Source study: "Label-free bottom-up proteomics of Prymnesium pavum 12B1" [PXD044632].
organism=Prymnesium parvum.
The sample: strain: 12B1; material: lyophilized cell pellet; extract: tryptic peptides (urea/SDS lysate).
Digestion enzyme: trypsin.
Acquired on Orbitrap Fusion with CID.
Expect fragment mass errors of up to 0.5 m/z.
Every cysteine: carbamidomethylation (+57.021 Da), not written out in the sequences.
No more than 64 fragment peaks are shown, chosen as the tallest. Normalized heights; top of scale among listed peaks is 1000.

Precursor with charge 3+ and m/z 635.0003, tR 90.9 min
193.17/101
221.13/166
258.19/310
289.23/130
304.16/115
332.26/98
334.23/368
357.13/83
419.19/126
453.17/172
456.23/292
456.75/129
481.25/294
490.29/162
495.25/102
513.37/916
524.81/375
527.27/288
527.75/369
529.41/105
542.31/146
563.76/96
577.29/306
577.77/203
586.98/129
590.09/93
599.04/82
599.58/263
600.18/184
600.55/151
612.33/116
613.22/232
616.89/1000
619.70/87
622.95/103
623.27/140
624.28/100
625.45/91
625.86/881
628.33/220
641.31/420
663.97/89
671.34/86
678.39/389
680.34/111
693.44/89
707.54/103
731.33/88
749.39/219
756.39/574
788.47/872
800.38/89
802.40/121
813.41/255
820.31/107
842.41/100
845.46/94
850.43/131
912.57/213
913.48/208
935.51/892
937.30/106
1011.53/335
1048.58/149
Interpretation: GKPVTLCTLLAATSADER 0.90
PTMs: only the fixed ones
Formula: C80H139N23O28S
Calculated monoisotopic mass: 1901.9881 Da
Precursor error: -4.7 ppm
Share of listed intensity explained: 19%
Backbone bonds with an ion: 8 of 17
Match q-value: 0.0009
Source protein: Uncharacterized protein (AB1Y20_023197, A0AB34JER7)
Residues: 1298-1315
Species: Prymnesium parvum
Observed mass: 1901.979 Da
Order taken from the database: G1-C7, T8-L10, E17-R18
Identified fragments:
304.16	y2+
419.19	y3+
490.29	y4+
577.29	y5+
289.23	y5++
678.39	y6+
749.39	y7+
820.31	y8+
756.39	b7+
542.31	b10++
577.77	b11++
663.97	b13++
707.54	b14++
800.38	b16++
731.33	y7-H2O+